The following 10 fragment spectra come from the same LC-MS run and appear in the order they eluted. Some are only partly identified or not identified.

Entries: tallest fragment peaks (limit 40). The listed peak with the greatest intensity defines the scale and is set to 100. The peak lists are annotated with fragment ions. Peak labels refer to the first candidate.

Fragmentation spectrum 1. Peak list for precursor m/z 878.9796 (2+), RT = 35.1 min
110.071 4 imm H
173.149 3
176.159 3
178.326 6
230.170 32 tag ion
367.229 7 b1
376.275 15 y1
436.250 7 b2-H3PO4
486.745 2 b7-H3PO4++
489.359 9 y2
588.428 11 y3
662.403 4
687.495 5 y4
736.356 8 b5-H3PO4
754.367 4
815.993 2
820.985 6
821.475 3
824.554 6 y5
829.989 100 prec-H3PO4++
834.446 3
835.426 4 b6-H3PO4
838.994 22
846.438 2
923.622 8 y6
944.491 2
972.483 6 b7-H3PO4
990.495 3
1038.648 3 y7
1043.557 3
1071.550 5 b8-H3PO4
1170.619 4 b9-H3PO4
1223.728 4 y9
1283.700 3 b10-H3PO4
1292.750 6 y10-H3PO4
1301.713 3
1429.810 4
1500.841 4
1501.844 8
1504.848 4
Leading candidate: [TMT6plex]-HS[Phospho]GQDVHVVLK[TMT6plex] - 0.99
Mods: a TMT 6/10/11-plex tag on the N-terminus, phosphorylation on S2 and a TMT 6/10/11-plex tag on K11
Monoisotopic mass: 1755.9439 Da
Precursor error: +0.4 ppm
Explained intensity: 74%
Observed mass: 1755.945 Da
Residues the ladder does not order: G3-Q4

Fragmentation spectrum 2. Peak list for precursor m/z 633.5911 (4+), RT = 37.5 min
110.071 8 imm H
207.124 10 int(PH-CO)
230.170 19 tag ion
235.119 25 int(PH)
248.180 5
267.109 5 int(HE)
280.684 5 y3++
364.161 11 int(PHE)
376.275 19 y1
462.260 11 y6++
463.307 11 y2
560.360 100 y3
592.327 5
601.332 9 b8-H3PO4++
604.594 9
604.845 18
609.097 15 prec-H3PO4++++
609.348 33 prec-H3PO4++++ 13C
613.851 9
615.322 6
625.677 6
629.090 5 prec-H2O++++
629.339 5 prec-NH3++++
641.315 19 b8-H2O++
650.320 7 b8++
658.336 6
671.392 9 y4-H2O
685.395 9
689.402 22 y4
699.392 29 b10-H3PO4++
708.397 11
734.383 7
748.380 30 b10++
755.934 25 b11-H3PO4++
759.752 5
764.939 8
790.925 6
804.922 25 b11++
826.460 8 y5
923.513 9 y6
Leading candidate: [TMT6plex]-ANSK[TMT6plex]SEGS[Phospho]PVLPHEPSK[TMT6plex] - 0.65 or [TMT6plex]-ANSK[TMT6plex]S[Phospho]EGSPVLPHEPSK[TMT6plex] - 0.20 or [TMT6plex]-ANS[Phospho]K[TMT6plex]SEGSPVLPHEPSK[TMT6plex] - 0.15
These differ only in where the modification sits.
Observed mass: 2530.335 Da

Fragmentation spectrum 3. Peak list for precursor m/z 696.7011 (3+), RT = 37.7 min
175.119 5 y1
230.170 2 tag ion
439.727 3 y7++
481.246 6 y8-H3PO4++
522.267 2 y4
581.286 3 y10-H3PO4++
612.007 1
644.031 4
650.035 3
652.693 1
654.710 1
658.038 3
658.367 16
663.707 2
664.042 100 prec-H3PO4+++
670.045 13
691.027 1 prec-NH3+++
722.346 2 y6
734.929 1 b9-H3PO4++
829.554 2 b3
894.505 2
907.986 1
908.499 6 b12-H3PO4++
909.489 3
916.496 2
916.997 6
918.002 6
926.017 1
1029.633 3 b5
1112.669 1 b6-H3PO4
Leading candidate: [TMT6plex]-LK[TMT6plex]EAET[Phospho]RAEFAER - 0.99
Mods: a TMT 6/10/11-plex tag on the N-terminus, a TMT 6/10/11-plex tag on K2 and phosphorylation on T6
Monoisotopic mass: 2087.0818 Da
Precursor error: -0.2 ppm
Explained intensity: 68%
Observed mass: 2087.081 Da
Residues the ladder does not order: L1-E3, A4-E5, A8-E9, F10-E12

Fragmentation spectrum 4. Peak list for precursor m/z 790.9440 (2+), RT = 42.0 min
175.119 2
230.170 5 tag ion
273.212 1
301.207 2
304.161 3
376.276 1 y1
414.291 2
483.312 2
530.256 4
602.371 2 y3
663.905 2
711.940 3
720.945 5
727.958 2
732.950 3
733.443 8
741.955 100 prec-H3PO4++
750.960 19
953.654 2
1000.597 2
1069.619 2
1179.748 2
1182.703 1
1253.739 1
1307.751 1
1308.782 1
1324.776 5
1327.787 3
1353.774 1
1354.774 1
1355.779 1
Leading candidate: [TMT6plex]-RS[Phospho]LEAIPEK[TMT6plex] - 0.90
Mods: a TMT 6/10/11-plex tag on the N-terminus, phosphorylation on S2 and a TMT 6/10/11-plex tag on K9
Monoisotopic mass: 1579.8741 Da
Precursor error: -0.4 ppm
Explained intensity: 57%
Observed mass: 1579.873 Da
Residues the ladder does not order: R1-I6, P7-E8

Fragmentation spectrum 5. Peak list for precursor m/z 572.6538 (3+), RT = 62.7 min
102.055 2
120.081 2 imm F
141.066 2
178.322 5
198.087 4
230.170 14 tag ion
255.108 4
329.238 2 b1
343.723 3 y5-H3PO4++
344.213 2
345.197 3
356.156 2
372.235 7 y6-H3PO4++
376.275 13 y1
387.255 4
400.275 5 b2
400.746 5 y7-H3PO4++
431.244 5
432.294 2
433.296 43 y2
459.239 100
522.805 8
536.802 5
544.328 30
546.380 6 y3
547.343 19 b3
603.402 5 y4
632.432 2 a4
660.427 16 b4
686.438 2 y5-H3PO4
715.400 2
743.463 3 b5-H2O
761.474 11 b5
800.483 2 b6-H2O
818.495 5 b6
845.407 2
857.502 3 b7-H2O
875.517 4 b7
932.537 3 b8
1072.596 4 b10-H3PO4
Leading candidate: [TMT6plex]-VAFITGGGT[Phospho]GLGK[TMT6plex] - 0.98
Mods: a TMT 6/10/11-plex tag on the N-terminus, phosphorylation on T9 and a TMT 6/10/11-plex tag on K13
Monoisotopic mass: 1714.9425 Da
Precursor error: -1.7 ppm
Explained intensity: 50%
Observed mass: 1714.940 Da
Residues the ladder does not order: none

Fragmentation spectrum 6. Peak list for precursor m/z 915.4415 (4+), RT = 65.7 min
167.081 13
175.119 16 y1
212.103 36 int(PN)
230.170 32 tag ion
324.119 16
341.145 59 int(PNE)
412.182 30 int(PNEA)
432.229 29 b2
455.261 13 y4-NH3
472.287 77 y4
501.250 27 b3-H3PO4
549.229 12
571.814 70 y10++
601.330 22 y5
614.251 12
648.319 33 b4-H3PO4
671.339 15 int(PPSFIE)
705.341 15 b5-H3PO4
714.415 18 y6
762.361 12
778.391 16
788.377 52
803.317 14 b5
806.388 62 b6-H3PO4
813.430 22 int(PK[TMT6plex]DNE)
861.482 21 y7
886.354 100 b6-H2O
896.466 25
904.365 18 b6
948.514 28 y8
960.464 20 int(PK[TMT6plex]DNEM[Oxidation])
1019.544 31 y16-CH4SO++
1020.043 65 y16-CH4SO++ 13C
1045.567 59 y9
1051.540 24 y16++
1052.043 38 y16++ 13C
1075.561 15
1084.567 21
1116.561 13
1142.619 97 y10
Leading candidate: [TMT6plex]-SDS[Phospho]FGTPNEAIEPK[TMT6plex]DNEM[Oxidation]PPSFIEPLSR - 0.98
Mods: a TMT 6/10/11-plex tag on the N-terminus, phosphorylation on S3, a TMT 6/10/11-plex tag on K14 and oxidation on M18
Monoisotopic mass: 3657.7316 Da
Precursor error: +1.5 ppm
Explained intensity: 84%
Observed mass: 3657.737 Da
Residues the ladder does not order: S1-D2, S3-G5, P7-E12, P13-M18, P25-S27

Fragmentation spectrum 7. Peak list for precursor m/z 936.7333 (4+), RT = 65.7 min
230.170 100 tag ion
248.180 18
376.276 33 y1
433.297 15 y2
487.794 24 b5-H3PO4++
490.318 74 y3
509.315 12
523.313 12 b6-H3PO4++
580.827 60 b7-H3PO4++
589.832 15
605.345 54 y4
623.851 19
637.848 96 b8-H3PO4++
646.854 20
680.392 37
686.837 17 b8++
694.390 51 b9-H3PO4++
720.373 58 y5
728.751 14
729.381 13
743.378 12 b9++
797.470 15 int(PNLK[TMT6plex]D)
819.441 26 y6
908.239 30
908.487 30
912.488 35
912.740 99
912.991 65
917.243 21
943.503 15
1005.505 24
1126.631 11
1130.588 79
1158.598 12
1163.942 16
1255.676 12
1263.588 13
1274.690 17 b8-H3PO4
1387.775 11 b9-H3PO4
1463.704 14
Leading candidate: [TMT6plex]-NK[TMT6plex]FGS[Phospho]ADNIPNLK[TMT6plex]DSLEEGQVDDGGK[TMT6plex] - 0.90
Mods: a TMT 6/10/11-plex tag on the N-terminus, a TMT 6/10/11-plex tag on K2, phosphorylation on S5, a TMT 6/10/11-plex tag on K13 and a TMT 6/10/11-plex tag on K26
Monoisotopic mass: 3742.9226 Da
Precursor error: -4.9 ppm
Explained intensity: 52%
Observed mass: 3742.904 Da
Residues the ladder does not order: N1-N8, P10-Q20

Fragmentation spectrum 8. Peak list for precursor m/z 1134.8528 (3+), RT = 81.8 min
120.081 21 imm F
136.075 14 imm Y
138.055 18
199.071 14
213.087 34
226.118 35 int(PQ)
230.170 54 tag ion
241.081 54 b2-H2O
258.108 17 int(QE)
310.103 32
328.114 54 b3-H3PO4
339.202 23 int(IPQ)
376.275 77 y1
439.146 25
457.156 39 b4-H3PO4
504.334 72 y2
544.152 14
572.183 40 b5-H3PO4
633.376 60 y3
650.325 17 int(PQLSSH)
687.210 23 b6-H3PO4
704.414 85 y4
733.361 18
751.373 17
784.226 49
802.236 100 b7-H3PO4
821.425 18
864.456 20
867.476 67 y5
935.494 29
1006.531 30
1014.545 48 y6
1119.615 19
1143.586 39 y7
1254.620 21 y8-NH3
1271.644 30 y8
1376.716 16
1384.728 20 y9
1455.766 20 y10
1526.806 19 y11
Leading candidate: [Acetyl]-SES[Phospho]EDDDIPQLSSHTLAALQEFYAEQK[TMT6plex] - 0.50 or [Acetyl]-S[Phospho]ESEDDDIPQLSSHTLAALQEFYAEQK[TMT6plex] - 0.45
These differ only in where the modification sits.
Observed mass: 3401.537 Da

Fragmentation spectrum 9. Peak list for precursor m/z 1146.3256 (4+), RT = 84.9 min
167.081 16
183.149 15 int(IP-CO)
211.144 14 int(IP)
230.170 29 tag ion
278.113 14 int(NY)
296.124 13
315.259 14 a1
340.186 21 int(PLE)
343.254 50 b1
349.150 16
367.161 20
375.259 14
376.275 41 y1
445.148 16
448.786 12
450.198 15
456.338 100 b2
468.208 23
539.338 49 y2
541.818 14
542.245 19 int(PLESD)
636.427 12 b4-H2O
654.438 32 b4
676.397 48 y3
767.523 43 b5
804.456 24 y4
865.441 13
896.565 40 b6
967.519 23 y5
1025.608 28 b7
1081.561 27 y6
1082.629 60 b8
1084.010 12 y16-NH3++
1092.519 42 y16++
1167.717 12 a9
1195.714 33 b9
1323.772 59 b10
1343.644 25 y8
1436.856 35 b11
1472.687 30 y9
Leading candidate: [TMT6plex]-IIPTLEEGLQLPS[Phospho]PTATSQLPLESDAVEC[Methylthio]LNYQHYK[TMT6plex] - 0.60 or [TMT6plex]-IIPTLEEGLQLPSPTATS[Phospho]QLPLESDAVEC[Methylthio]LNYQHYK[TMT6plex] - 0.20 or [TMT6plex]-IIPTLEEGLQLPSPTAT[Phospho]SQLPLESDAVEC[Methylthio]LNYQHYK[TMT6plex] - 0.10 or [TMT6plex]-IIPTLEEGLQLPSPT[Phospho]ATSQLPLESDAVEC[Methylthio]LNYQHYK[TMT6plex] - 0.10
These differ only in where the modification sits.
Observed mass: 4581.273 Da

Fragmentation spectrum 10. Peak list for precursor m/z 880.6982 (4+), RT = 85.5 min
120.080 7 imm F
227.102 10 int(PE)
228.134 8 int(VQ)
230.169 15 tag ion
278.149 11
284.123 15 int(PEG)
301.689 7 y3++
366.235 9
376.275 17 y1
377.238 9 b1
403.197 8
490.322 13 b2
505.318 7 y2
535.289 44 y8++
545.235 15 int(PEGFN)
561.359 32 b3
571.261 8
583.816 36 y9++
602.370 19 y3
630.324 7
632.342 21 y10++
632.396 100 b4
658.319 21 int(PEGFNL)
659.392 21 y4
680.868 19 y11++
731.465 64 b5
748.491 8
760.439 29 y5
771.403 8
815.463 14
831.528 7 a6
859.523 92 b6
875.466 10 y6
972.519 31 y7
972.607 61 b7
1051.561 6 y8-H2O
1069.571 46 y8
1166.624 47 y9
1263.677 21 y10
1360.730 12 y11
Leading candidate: [TMT6plex]-FLAAVQLPEGFNLLC[Methylthio]ST[Phospho]PPPPPDTGPEK[TMT6plex] - 0.55 or [TMT6plex]-FLAAVQLPEGFNLLC[Methylthio]S[Phospho]TPPPPPDTGPEK[TMT6plex] - 0.40
These differ only in where the modification sits.
Observed mass: 3518.764 Da

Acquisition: The sample analysed here came from Mus musculus. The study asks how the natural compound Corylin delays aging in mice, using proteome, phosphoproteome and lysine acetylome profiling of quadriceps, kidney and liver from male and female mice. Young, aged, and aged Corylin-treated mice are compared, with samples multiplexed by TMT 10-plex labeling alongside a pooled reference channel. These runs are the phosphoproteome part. Experimental condition: strain: C57BL/6J; material: quadriceps muscle; extract: TiO2 phosphopeptide enrichment (acetyl-lysine flow-through); sex: female; mixed groups: young, aged, aged + Corylin, pooled reference. Proteins were subjected to digestion with trypsin. Instrument = Orbitrap Fusion Lumos.